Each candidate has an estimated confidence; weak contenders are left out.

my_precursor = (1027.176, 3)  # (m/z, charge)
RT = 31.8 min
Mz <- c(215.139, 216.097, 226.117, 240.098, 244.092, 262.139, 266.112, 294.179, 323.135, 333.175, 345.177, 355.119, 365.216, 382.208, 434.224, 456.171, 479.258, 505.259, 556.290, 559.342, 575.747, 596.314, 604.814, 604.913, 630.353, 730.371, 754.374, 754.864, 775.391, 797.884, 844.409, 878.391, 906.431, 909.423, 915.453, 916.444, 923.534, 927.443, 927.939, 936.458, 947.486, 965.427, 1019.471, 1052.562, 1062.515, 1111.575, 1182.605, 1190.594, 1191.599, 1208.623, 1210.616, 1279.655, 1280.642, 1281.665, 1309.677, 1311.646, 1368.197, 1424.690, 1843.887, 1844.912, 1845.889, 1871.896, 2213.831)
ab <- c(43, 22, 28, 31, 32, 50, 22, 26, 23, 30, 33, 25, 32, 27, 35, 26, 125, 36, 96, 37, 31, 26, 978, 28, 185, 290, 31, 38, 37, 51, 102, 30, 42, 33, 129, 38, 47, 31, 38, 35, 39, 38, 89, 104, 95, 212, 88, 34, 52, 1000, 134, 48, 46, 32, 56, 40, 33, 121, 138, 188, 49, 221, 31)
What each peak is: 262.139 is y(2), 333.175 is y(3), 434.224 is y(4), 505.259 is y(5), 730.371 is y(7), 844.409 is y(8), 915.453 is y(9), 1111.575 is y(11), 556.290 is y(11)++, 1208.623 is y(12), 604.814 is y(12)++, 1279.655 is y(13), 215.139 is b(2), 630.353 is b(6), 923.534 is b(9), 1052.562 is b(10), 1309.677 is b(12), 1424.690 is b(13), 1871.896 is b(18), 936.458 is b(18)++, 1190.594 is y(12)-H2O, 1191.599 is y(12)-NH3, 596.314 is y(12)-NH3++, 754.374 is b(14)-H2O++, 754.864 is b(14)-NH3++, 797.884 is b(15)-H2O++, 927.443 is b(18)-H2O++, 927.939 is b(18)-NH3++, 1843.887 is a(18), 216.097 is int QD-CO, 226.117 is int PQ, 244.092 is int QD, 294.179 is int PPV, 365.216 is int APPV, 382.208 is int PVAN, 479.258 is int PPVAN
Best candidate: LTTGTRPPVEEQDTSTSAPPVANPQATADK (prob. 0.99)
Cleavages seen: 16 of 29
Protein match: Thylakoid membrane protein (PHATRDRAFT_48524, B7G7J9)
Protein's organism: Phaeodactylum tricornutum
Residues the ladder does not order: L1-T2, T3-R6, P7-V9, E11-Q12, T14-S17, P20-V21, P24-Q25, D29-K30

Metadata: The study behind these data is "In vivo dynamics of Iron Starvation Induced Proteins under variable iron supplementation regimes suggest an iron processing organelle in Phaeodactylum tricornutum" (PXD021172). Origin (species): Phaeodactylum tricornutum. Digestion of the proteins employed trypsin. The instrument was Q Exactive Plus.